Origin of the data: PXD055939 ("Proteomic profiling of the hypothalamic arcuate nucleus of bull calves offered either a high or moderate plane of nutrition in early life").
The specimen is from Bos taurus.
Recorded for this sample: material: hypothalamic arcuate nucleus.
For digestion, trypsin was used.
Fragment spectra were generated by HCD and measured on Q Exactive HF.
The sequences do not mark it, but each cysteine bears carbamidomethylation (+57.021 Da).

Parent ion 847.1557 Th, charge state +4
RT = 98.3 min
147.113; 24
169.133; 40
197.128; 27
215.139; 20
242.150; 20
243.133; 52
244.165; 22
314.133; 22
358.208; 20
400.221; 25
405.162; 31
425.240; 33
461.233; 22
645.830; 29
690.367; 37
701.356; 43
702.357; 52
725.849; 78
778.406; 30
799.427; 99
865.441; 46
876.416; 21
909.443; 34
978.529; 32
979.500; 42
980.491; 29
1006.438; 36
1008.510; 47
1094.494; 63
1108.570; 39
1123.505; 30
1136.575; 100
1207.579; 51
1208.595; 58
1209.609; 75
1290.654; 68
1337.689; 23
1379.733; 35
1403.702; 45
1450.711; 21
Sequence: DAAHHGPTM(+15.99)WAGTNSGSVFAYALEVPAAVAGGEK
Reliability: 0.60
Ion assignments:
147.113  y1
400.221  y9++
461.233  y5
799.427  y9
1006.438  b20++
1123.505  b22++
Likely also present: LFPHEVADVQPVLDMFTNQNPK (3+, m/z 847.09): y2 244.165, y3 358.208, y6 701.356, b8 909.443, b9 1008.510, y9 1094.494, b10 1136.575, y10 1207.579, y12 1403.702